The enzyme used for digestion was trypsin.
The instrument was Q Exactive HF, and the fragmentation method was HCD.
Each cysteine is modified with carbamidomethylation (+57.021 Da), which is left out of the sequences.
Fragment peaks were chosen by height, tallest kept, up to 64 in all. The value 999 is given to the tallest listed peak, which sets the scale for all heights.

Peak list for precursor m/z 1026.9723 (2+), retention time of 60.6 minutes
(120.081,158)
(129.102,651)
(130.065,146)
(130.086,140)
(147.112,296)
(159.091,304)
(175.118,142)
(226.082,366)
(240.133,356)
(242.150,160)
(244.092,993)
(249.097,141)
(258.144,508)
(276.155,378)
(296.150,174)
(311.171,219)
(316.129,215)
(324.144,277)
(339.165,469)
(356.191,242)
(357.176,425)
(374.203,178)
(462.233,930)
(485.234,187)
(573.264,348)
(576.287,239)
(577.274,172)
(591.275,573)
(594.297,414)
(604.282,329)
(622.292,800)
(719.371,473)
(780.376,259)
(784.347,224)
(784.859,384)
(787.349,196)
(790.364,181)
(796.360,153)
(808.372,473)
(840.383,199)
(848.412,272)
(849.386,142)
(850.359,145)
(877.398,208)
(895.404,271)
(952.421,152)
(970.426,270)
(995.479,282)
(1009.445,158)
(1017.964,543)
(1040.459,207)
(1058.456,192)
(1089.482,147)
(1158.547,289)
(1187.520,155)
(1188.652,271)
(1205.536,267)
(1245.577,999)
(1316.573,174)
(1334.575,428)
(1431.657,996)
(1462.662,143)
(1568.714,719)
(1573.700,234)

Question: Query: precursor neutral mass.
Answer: With 1.00728 as the proton mass, (m/z − 1.00728) × 2 = 2051.930 Da.

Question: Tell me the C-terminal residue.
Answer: Lysine (K)

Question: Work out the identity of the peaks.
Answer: 147.11 is y1 +K; 276.16 is y2 +E; 462.23 is y3 +W; 591.28 is y4 +E; 719.37 is y5 +K; 848.41 is y6 +E; 995.48 is y7 +F; 1158.55 is y8 +Y; 1245.58 is y9 +S; 1431.66 is y10 +W; 1568.71 is y11 +H; 784.86 is y11 2+; 244.09 is b2 +EN; 357.18 is b3 +L; 485.23 is b4 +Q; 622.29 is b5 +H; 808.37 is b6 +W; 895.40 is b7 +S; 1205.54 is b9 +YF; 1334.58 is b10 +E; 1462.66 is b11 +K; 796.36 is b12 2+ +E; 129.10 is y1-H2O; 130.09 is y1-NH3; 258.14 is y2-H2O; 573.26 is y4-H2O; 840.38 is y12-NH3 2+; 226.08 is b2-H2O; 339.17 is b3-H2O; 604.28 is b5-H2O; 790.36 is b6-H2O; 877.40 is b7-H2O; 1040.46 is b8-H2O; 1187.52 is b9-H2O; 1316.57 is b10-H2O; 1573.70 is b12-H2O; 787.35 is b12-H2O 2+; 594.30 is a5; 780.38 is a6; 1017.96 is precursor-H2O 2+; 242.15 is LQ internal; 296.15 is HW-CO internal; 316.13 is EW internal; 324.14 is HW internal; 356.19 is NLQ internal; 120.08 is imm. F; 159.09 is imm. W

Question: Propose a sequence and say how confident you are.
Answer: ENLQHWSYFEKEWEK
P(correct): 99%

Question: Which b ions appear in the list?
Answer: b2, b3, b4, b5, b6, b7, b9, b10, b11 and b12.

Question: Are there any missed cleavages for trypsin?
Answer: 1, on the C-terminal side of K11.

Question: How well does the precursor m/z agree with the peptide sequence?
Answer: That is an error of -3.7 ppm, since the calculated m/z is 1026.9761.

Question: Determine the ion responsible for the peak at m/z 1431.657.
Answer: m/z 1431.657 is assigned as y10, that is, the last 10 residues (WSYFEKEWEK), charge 1+.